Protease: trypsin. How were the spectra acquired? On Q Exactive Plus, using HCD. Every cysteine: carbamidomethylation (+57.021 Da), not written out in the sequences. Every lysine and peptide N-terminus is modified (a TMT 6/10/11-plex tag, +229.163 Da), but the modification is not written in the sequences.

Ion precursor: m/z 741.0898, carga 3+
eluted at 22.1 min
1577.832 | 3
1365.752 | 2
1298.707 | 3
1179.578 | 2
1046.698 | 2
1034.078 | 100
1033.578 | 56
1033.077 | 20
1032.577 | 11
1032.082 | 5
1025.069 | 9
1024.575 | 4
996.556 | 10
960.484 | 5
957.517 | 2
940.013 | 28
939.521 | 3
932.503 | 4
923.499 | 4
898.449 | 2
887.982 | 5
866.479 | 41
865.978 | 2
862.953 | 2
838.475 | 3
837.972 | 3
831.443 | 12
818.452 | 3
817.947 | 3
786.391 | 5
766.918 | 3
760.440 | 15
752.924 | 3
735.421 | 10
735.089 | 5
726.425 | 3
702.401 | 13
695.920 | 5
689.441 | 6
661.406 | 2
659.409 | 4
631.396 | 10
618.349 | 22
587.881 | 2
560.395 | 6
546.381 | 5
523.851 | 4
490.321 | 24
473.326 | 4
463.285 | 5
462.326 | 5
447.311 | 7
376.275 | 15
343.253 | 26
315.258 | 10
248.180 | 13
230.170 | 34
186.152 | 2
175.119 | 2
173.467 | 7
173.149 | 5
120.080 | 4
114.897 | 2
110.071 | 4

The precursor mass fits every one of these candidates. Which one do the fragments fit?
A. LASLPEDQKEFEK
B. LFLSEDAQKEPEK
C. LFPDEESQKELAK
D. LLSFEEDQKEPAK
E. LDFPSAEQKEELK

C - LFPDEESQKELAK.

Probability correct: 0.99
Identified fragments: imm F = 120.080, cleaved tag = 230.170, a1 = 315.258, b1 = 343.253, y1 = 376.275, y2 = 447.311, a2 = 462.326, b2 = 490.321, y5^2 = 523.851, y3 = 560.395, y6^2 = 587.881, y7^2 = 631.396, y4 = 689.441, y8^2 = 695.920, b4 = 702.401, precursor-18^3 = 735.089, precursor-17^3 = 735.421, y9^2 = 760.440, b9^2 = 766.918, y10^2 = 817.947, y10^2 isotope = 818.452, b5 = 831.443, y11^2 = 866.479, b11^2 = 887.982, b12^2 = 923.499, y12^2 = 940.013, b6 = 960.484, y5 = 1046.698